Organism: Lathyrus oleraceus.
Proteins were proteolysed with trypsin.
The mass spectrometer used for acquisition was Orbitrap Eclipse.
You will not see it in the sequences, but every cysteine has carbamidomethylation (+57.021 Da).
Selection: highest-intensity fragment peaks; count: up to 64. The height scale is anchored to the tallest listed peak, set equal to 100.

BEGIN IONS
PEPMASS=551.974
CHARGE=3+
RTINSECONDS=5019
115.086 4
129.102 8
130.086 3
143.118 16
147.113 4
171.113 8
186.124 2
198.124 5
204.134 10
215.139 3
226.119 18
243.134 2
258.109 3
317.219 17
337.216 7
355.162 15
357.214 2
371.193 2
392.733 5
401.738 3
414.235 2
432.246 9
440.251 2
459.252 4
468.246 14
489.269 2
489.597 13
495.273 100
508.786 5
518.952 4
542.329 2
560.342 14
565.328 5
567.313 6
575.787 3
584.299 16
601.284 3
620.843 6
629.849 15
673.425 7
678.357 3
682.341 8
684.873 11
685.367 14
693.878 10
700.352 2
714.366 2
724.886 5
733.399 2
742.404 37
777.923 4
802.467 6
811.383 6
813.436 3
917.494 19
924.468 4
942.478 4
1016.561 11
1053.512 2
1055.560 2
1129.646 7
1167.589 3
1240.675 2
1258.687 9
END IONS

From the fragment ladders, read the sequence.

The neutral mass is 1652.900 Da for the 3+ precursor at m/z 551.974.

y series | from C-terminus | start H2O + H+ (19.018):
y1 147.113: +128.095 = K
y2 204.134: +57.021 = G
y3 317.219: +113.085 = L/I
y4 432.246: +115.027 = D
y5 560.342: +128.096 = K
y6 673.425: +113.083 = L/I
y7 802.467: +129.042 = E
y8 917.494: +115.027 = D
y9 1016.561: +99.067 = V
y10 1129.646: +113.085 = L/I
y11 1258.687: +129.041 = E
Difference between MH+ and the last y ion: 395.22 = a gap (residues unknown)

Sequence with mass gaps: <395.22>ELVDELKDLGK. L stands for leucine or isoleucine, which have the same mass.

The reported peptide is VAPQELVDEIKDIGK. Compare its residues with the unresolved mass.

The gap of 395.22 is VAPQ, calculated 395.217.
Its calculated mass is 1652.899 Da, and the precursor gives 1652.900.

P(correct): 99%
Peaks accounted for:
  147.113 y1
  204.134 y2
  317.219 y3
  432.246 y4
  560.342 y5
  673.425 y6
  337.216 y6 2+
  802.467 y7
  401.738 y7 2+
  917.494 y8
  459.252 y8 2+
  1016.561 y9
  508.786 y9 2+
  1129.646 y10
  565.328 y10 2+
  1258.687 y11
  629.849 y11 2+
  693.878 y12 2+
  742.404 y13 2+
  495.273 y13 3+
  777.923 y14 2+
  518.952 y14 3+
  171.113 b2
  129.102 y1-H2O
  130.086 y1-NH3
  186.124 y2-H2O
  414.235 y4-H2O
  542.329 y5-H2O
  392.733 y7-H2O 2+
  1240.675 y11-H2O
  620.843 y11-H2O 2+
  684.873 y12-H2O 2+
  685.367 y12-NH3 2+
  733.399 y13-H2O 2+
  143.118 a2
  198.124 internal PQ-CO
  215.139 internal EL-CO
  226.119 internal PQ
  243.134 internal EL
  258.109 internal QE
  355.162 internal PQE
  357.214 internal IKD
  371.193 internal QEL
  468.246 internal PQEL
  567.313 internal PQELV
  682.341 internal PQELVD